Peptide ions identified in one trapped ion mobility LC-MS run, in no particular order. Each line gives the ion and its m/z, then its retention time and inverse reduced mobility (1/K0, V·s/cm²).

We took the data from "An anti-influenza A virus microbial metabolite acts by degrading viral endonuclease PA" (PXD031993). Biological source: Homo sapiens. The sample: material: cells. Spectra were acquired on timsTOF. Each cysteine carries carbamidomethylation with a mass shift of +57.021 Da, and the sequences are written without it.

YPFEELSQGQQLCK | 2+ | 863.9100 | 46.8 min | 1.081
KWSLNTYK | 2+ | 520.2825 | 21.8 min | 0.854
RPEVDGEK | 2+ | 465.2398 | 6.5 min | 0.815
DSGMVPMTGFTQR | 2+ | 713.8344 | 46.8 min | 0.992
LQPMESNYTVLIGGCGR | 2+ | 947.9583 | 56.4 min | 1.158
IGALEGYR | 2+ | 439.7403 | 23.6 min | 0.825
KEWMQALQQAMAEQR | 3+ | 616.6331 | 57.5 min | 0.885
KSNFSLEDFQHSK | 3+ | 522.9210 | 27.3 min | 0.804
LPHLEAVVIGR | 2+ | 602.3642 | 45.9 min | 0.909
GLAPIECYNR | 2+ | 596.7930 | 31.0 min | 0.920
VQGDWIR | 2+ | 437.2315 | 24.9 min | 0.800
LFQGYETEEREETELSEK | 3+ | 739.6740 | 35.0 min | 0.922
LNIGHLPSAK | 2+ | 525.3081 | 26.2 min | 0.893
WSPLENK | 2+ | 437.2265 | 26.5 min | 0.794
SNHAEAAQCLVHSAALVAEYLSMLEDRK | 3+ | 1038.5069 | 84.7 min | 1.250
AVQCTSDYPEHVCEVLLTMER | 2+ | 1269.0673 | 64.7 min | 1.335
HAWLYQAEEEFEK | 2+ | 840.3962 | 49.6 min | 1.101
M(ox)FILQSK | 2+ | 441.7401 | 27.6 min | 0.810
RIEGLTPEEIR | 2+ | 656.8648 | 29.1 min | 0.998
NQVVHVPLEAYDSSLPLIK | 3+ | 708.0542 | 66.9 min | 0.977
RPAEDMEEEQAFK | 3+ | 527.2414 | 17.8 min | 0.792
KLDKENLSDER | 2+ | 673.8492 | 7.3 min | 0.975
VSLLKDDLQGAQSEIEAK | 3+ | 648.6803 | 44.5 min | 0.873
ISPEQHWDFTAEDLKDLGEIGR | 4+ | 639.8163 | 66.1 min | 0.913
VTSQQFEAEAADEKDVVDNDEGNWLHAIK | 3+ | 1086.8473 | 59.6 min | 1.125
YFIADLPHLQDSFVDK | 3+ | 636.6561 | 69.8 min | 0.828